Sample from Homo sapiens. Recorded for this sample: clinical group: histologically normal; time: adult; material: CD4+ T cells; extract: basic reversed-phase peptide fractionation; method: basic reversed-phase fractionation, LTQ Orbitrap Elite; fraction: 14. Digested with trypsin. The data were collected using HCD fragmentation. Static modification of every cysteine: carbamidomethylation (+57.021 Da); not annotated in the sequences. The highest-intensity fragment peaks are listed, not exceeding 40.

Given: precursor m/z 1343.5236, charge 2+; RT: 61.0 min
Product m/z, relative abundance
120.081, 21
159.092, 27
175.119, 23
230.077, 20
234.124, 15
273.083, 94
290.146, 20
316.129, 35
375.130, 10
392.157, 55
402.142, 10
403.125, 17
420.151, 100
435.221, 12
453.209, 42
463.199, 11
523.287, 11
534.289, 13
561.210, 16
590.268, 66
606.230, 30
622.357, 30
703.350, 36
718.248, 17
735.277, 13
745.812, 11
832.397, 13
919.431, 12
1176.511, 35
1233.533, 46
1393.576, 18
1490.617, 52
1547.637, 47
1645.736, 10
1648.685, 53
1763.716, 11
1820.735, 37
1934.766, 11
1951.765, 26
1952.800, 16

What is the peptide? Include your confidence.
(+43.01)-DNFWEMGDTGPCGPCSEIHYDR [confident, 99%]

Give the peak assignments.
- 420.151: b3
- 273.083: b2
- 590.268: y4
- 392.157: a3
- 1648.685: y14
- 1490.617: y12
- 1547.637: y13
- 1233.533: y10
- 453.209: y3
- 1820.735: y16
- 703.350: y5
- 316.129: internal WE
- 1176.511: y9
- 606.230: b4
- 159.092: W immonium
- 1951.765: y17
- 175.119: y1
- 120.081: F immonium
- 290.146: y2
- 1393.576: y11
- 718.248: b5-NH3
- 403.125: b3-NH3
- 735.277: b5
- 832.397: y6
- 919.431: y7
- 463.199: internal FWE
- 745.812: y12 2+
- 1763.716: y15
- 402.142: b3-H2O

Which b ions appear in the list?
b2, b3, b4 and b5.

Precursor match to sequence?
The error is +0.3 ppm relative to the theoretical m/z of 1343.5232.

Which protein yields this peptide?
Alanine--tRNA ligase, cytoplasmic (AARS1, P49588), residues 173 to 194.